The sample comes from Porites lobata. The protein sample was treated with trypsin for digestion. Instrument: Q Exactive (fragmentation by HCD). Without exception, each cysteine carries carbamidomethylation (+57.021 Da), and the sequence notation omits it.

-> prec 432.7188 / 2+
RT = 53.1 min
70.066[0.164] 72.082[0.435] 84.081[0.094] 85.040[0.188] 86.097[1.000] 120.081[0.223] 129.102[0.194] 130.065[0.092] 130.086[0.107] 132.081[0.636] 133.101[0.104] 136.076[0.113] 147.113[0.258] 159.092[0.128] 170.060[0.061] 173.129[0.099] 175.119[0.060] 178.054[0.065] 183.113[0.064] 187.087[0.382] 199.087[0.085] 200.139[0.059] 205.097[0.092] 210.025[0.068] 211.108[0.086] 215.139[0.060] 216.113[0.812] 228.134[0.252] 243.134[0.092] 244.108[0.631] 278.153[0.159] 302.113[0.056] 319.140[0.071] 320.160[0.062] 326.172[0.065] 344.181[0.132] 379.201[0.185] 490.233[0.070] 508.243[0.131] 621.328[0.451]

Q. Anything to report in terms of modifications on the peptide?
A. Nope.

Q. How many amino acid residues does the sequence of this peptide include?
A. Number of residues: 7.

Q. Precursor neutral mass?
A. 863.423 Da, obtained as 2 × (m/z − 1.00728).

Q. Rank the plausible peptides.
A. {"GWLETMK": 0.99}

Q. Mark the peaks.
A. 84.081 = imm K-NH3, 86.097 = imm L/I, 129.102 = y1-H2O+, 130.086 = y1-NH3+, 147.113 = y1+, 159.092 = imm W, 215.139 = internal-LE-CO, 216.113 = a2+, 243.134 = internal-LE, 244.108 = b2+, 278.153 = y2+, 326.172 = internal-LET-H2O, 344.181 = internal-LET, 379.201 = y3+, 490.233 = y4-H2O+, 508.243 = y4+, 621.328 = y5+

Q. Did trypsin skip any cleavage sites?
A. None present.

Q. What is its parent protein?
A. Nicotinamide-nucleotide adenylyltransferase (PLOB_00030395, A0ABN8NWR3), residues 127 to 133.